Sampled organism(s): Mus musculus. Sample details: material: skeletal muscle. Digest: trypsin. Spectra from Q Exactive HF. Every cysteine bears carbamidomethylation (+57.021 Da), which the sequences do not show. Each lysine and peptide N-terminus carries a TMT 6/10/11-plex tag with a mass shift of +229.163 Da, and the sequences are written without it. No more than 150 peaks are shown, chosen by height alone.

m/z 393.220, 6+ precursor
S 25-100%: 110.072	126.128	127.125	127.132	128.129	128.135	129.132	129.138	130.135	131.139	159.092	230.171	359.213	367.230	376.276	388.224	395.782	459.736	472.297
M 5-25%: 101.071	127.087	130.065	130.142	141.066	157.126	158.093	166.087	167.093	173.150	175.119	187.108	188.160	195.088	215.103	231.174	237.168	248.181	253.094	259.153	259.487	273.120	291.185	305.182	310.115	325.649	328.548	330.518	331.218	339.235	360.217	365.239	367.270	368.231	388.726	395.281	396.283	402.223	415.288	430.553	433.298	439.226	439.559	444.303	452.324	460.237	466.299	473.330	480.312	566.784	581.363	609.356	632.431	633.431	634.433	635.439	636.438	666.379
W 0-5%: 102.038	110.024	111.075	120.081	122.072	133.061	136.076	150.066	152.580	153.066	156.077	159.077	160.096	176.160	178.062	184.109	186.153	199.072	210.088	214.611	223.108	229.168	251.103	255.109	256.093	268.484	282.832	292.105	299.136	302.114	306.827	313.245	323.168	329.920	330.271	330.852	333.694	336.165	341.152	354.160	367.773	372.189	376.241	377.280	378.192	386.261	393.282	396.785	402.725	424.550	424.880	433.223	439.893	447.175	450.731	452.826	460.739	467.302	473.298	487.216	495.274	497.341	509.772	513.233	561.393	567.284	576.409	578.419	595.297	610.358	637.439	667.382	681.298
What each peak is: 110.072 Imm-H, 111.075 Imm-H M+1, 126.128 reporter, 127.125 reporter, 127.132 reporter, 128.129 reporter, 128.135 reporter, 129.132 reporter, 129.138 reporter, 130.135 reporter, 130.142 reporter, 131.139 reporter, 167.093 HG-CO internal, 187.108 DV-CO internal, 195.088 HG internal, 215.103 DV internal, 230.171 tag ion, 231.174 tag ion M+1, 253.094 HD internal, 268.484 b5+++, 305.182 b3++, 306.827 b6+++, 310.115 GHD internal, 331.218 a1, 333.694 b4++, 359.213 b1, 360.217 b1 M+1, 367.270 y2++, 367.773 y2++ M+1, 376.276 y1, 377.280 y1 M+1, 378.192 b8+++, 395.782 y3++, 396.283 y3++ M+1, 396.785 y3++ M+2, 402.223 b5++, 402.725 b5++ M+1, 415.288 GK internal, 444.303 a2, 447.175 HGHD internal, 450.731 b6-H2O++, 452.324 y4++, 452.826 y4++ M+1, 459.736 b6++, 460.237 b6++ M+1, 460.739 b6++ M+2, 472.297 b2, 473.298 b2 M+1, 566.784 b8++, 567.284 b8++ M+1, 581.363 a3, 595.297 b9++, 609.356 b3, 610.358 b3 M+1, 666.379 b4, 667.382 b4 M+1
Putative peptide: EIHGHDVDGM[+15.9949]DLGKK
Confidence in the match: confident
Formula: C93[13C]12H171N24[15N]3O31S
Theoretical neutral mass: 2353.2669 Da
Explained intensity: 66%
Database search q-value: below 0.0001
Protein: Myozenin-2 (Myoz2, Q9JJW5)
Residues whose order the peaks leave open: V7-D8, M10-D11